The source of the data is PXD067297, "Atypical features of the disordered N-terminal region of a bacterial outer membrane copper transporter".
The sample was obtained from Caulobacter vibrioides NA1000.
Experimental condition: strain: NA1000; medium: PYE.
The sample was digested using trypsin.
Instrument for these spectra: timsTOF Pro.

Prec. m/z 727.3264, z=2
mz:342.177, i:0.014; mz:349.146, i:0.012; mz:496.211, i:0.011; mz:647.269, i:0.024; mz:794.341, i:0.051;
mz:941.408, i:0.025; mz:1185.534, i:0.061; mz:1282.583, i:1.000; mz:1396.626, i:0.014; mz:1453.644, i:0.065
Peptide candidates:
- GNPPFFFDQNDR (confident)
Mods: none | Intensity explained: 99% | Cleavages seen: 6 of 11 | Organism: Caulobacter vibrioides | Precursor neutral mass: 1452.638 Da | Peptide ends: one end was not made by the enzyme | Order not shown by the fragments: P4-F5, D8-R12
Peak labels:
mz:342.177, i:0.014, ann:internal-PPF; mz:349.146, i:0.012, ann:b4-NH3+; mz:496.211, i:0.011, ann:n/a; mz:647.269, i:0.024, ann:y5+; mz:794.341, i:0.051, ann:y6+;
mz:941.408, i:0.025, ann:y7+; mz:1185.534, i:0.061, ann:y9+; mz:1282.583, i:1.000, ann:y10+; mz:1396.626, i:0.014, ann:y11+; mz:1453.644, i:0.065, ann:precursor+